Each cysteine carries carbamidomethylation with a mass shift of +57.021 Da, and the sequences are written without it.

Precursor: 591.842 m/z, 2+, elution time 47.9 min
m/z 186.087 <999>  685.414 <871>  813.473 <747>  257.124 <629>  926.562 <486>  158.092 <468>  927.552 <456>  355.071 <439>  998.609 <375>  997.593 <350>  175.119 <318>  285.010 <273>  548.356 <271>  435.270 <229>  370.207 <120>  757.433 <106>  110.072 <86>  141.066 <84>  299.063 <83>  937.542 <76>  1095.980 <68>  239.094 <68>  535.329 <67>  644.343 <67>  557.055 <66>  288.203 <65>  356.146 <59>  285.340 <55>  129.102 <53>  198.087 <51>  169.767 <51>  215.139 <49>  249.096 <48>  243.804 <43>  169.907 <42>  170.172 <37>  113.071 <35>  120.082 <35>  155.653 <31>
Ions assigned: [(175.119, "y1 +R"), (288.203, "y2 +I"), (435.270, "y3 +F"), (548.356, "y4 +L"), (685.414, "y5 +H"), (813.473, "y6 +Q"), (926.562, "y7 +L"), (997.593, "y8 +A"), (186.087, "b2 +NA"), (257.124, "b3 +A"), (370.207, "b4 +L"), (158.092, "a2"), (110.072, "imm(H)"), (120.082, "imm(F)")]
Proposed peptides:
#1 NAALQHLFIR, probability 99%
Formula: C54H87N17O13
Cleavages seen: 8 of 9
Measured neutral mass: 1181.669 Da
Stretches of unproven order: N1-A2

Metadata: Derived from Homo sapiens. Peptide fragmentation: HCD.